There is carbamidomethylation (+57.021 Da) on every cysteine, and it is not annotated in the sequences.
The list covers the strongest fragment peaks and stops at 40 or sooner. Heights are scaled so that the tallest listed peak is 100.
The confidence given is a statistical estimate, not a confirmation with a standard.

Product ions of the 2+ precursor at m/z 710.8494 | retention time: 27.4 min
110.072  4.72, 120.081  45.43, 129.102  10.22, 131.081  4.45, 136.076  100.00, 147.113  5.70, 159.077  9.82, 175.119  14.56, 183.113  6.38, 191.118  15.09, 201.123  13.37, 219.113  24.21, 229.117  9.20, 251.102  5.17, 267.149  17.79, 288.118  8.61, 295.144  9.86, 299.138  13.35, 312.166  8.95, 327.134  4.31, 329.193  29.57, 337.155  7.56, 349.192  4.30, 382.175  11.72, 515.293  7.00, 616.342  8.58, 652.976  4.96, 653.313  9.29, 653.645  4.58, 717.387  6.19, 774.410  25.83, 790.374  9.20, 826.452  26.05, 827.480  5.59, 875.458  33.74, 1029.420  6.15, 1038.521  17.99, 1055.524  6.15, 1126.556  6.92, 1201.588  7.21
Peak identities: 120.081 F immonium, 131.081 TG-CO internal, 136.076 Y immonium, 159.077 TG internal, 175.119 y(1), 191.118 a(2), 219.113 b(2), 299.138 YY-CO internal, 312.166 y(3)-NH3, 327.134 YY internal, 329.193 y(3), 382.175 b(3), 515.293 y(5), 616.342 y(6), 717.387 y(7), 774.410 y(8), 875.458 y(9), 1038.521 y(10), 1201.588 y(11)
Assignment: FAYYTGTTSVPGR selected as M+1 (good)
Chemical formula: C65H94N16O20
Calculated mass: 1418.6830 Da
Matched intensity: 68%
Bonds covered: 9 of 12

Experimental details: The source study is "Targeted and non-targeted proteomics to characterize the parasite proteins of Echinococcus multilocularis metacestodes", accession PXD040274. This one is from Echinococcus multilocularis. The proteins were cleaved with trypsin. Ions fragmented via HCD.